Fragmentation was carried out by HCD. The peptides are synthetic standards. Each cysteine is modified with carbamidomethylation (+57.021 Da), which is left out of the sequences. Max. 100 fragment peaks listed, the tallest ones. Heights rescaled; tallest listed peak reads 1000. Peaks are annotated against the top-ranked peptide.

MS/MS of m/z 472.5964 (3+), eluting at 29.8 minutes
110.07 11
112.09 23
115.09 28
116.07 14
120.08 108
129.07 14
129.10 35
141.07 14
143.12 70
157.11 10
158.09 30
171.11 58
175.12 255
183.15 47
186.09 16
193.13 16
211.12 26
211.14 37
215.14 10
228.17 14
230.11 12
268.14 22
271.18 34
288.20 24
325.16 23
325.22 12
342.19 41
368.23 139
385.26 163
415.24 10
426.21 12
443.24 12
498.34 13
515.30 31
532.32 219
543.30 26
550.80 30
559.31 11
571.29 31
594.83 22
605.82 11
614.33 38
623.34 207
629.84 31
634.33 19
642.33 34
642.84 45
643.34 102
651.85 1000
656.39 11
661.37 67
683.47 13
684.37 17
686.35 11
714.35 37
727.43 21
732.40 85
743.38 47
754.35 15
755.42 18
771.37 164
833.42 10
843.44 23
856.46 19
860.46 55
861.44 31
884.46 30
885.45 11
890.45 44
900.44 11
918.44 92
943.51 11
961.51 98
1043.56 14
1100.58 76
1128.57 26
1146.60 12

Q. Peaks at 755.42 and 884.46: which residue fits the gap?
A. Spacing 129.04 -> glutamate (E), residue mass 129.04.

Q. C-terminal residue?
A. Arginine (R).

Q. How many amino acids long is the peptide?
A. 13 residues long.

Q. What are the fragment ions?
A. y1 = 175.12, y2 = 288.20, y3 = 385.26, y3++ = 193.13, y4 = 532.32, y5 = 661.37, y6 = 732.40, y7 = 860.46, y8 = 961.51, y9++ = 559.31, y10++ = 594.83, y11++ = 623.34, y12++ = 651.85, b2 = 171.11, b8 = 755.42, b9 = 884.46, b11 = 1128.57, y1-H2O = 157.11, y1-NH3 = 158.09, y2-NH3 = 271.18, y3-NH3 = 368.23, y4-NH3 = 515.30, y7-NH3 = 843.44, y8-H2O = 943.51, y9-NH3 = 1100.58, y9-NH3++ = 550.80, y11-H2O++ = 614.33, y12-H2O++ = 642.84, y12-NH3++ = 643.34, a2 = 143.12, a9 = 856.46, internal-GA = 129.07, internal-PL-CO = 183.15, internal-GGA = 186.09, internal-PL = 211.14, internal-TQ = 230.11, internal-GGAR = 342.19, imm. R-NH3 = 112.09, imm. F = 120.08

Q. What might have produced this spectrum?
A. LGGARTQAEFPLR (99%)

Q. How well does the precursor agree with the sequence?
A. Against the calculated m/z of 472.5966, the error is -0.5 ppm.

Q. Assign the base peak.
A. The peak at m/z 651.85 is assigned to y12++, which represents the last 12 residues (GGARTQAEFPLR), charge 2+.

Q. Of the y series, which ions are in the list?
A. y1, y2, y3, y4, y5, y6, y7, y8, y9, y10, y11 and y12.